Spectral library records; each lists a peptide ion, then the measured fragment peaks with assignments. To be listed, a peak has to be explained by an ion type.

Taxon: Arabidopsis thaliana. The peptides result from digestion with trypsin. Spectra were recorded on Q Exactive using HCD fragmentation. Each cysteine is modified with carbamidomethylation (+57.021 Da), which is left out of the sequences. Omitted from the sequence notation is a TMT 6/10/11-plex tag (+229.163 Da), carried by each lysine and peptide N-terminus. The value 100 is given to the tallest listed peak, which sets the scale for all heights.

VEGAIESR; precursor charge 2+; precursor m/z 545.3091
158.092	18	y1-NH3
175.119	32	y1
230.170	44	tag ion
245.124	15	y2-NH3
262.151	100	y2
301.243	17	a1
329.238	17	b1
374.166	5	y3-NH3
430.282	4	a2
458.281	16	b2
515.302	15	b3
536.304	13	precursor-H2O++
558.346	12	a4
586.340	63	b4
632.336	26	y6
671.429	10	a5
699.425	48	b5
743.368	3	y7-H2O
761.378	30	y7
800.475	9	a6
828.467	68	b6
ID confidence: almost certain

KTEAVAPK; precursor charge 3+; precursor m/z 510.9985
230.170	65	tag ion
237.167	12	y2++
376.275	38	y1
409.262	44	b3++
444.780	40	b4++
473.328	100	y2
494.316	55	b5++
529.833	51	b6++
544.367	37	y3
643.436	13	y4
714.482	13	y5
888.558	17	b4
987.624	20	b5
1058.656	28	b6
ID confidence: almost certain

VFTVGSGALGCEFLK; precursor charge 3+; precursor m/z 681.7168
120.080	12	immonium F
133.043	13	immonium C(cam)
218.059	15	int(GC)
230.170	22	tag ion
290.080	12	int(CE)
329.238	11	b1
347.103	9	int(GCE)
376.275	95	y1
476.306	9	b2
489.359	79	y2
559.344	10	b3-H2O
577.354	36	b3
636.428	66	y3
658.414	7	b4-H2O
676.424	33	b4
733.444	19	b5
747.464	10	y4-H2O
765.469	36	y4
820.474	16	b6
859.490	9	b7-H2O
877.497	55	b7
925.499	18	y5
948.534	100	b8
982.521	48	y6
1061.617	23	b9
1118.639	16	b10
ID confidence: almost certain